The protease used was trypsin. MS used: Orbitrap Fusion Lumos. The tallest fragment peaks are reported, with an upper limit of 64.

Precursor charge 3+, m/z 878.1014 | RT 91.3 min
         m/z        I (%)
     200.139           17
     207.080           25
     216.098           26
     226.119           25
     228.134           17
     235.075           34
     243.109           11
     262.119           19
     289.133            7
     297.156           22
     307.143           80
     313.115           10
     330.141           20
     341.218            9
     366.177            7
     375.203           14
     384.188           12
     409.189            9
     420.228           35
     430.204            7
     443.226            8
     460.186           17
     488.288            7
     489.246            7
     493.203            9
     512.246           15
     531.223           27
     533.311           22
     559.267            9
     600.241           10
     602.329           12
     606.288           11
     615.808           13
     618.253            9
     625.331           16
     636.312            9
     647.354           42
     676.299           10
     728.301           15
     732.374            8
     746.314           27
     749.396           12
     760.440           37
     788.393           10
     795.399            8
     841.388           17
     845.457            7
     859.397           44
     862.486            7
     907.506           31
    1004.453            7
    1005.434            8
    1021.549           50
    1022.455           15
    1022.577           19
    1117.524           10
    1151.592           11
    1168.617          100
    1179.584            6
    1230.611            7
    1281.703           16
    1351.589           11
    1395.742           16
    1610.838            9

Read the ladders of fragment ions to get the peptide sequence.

The precursor ion at m/z 878.1014 carries charge 3+, so its neutral mass is 2631.282 Da.

y series, C-terminal end first, starting from the mass of water plus a proton (19.018):
y2 307.143: +288.125 = possibly C(+57.02) + K (order not shown)
y3 420.228: +113.085 = L/I
y4 533.311: +113.083 = L/I
y5 647.354: +114.043 = N
y6 760.440: +113.086 = L/I
y7 907.506: +147.066 = F
y8 1021.549: +114.043 = N
y9 1168.617: +147.068 = F
y10 1281.703: +113.086 = L/I
y11 1395.742: +114.039 = N
y13 1610.838: +215.096 = possibly N + T, or Q + S (order not shown)
Step from the last y ion to MH+: 1021.45 = a gap of unknown composition

b series, read from the N-terminus, starting from a proton (1.007):
b2 235.075: +234.068 = possibly M(+15.99) + S (order not shown)
b4 460.186: +225.111 = possibly P + Q (order not shown)
b5 531.223: +71.037 = A
b6 618.253: +87.030 = S
b7 746.314: +128.061 = Q
b8 859.397: +113.083 = L/I
b9 1022.455: +163.058 = Y
b? 1351.589: +329.134 = a gap of unknown composition

Partial sequence: <234.068><225.111>ASQLY<215.096>NLFNFLNLL<288.125>. Mass does not tell L from I, so L stands for either.

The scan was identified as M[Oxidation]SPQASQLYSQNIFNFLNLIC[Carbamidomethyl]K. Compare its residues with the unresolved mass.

234.068 Da is M[Oxidation]S, whose residues add up to 234.067.
225.111 Da is PQ, whose residues add up to 225.111.
215.096 Da is SQ, whose residues add up to 215.091.
288.125 Da is C[Carbamidomethyl]K, whose residues add up to 288.126.
Calculated mass 2631.283 Da; observed 2631.282 Da.

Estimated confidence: 99%
Peaks accounted for: 200.139 int NI-CO | 207.080 a2 | 216.098 int SQ | 226.119 int PQ | 228.134 int NI | 235.075 b2 | 243.109 int QN | 262.119 int FN | 289.133 y2-H2O | 297.156 int PQA | 307.143 y2 | 330.141 int SQN | 341.218 int LNL | 375.203 int NIF | 384.188 int SPQA | 409.189 int FNF | 420.228 y3 | 443.226 int SQNI | 460.186 b4 | 488.288 int FLNL | 489.246 int NIFN | 493.203 int YSQN | 512.246 int PQASQ | 531.223 b5 | 533.311 y4 | 600.241 b6-H2O | 618.253 b6 | 625.331 int PQASQL | 647.354 y5 | 728.301 b7-H2O | 746.314 b7 | 760.440 y6 | 795.399 b8-CH4SO | 841.388 b8-H2O | 859.397 b8 | 907.506 y7 | 1004.453 b9-H2O | 1005.434 b9-NH3 | 1021.549 y8 | 1022.455 b9 | 1151.592 y9-NH3 | 1168.617 y9 | 1281.703 y10 | 1351.589 b12 | 1395.742 y11 | 1610.838 y13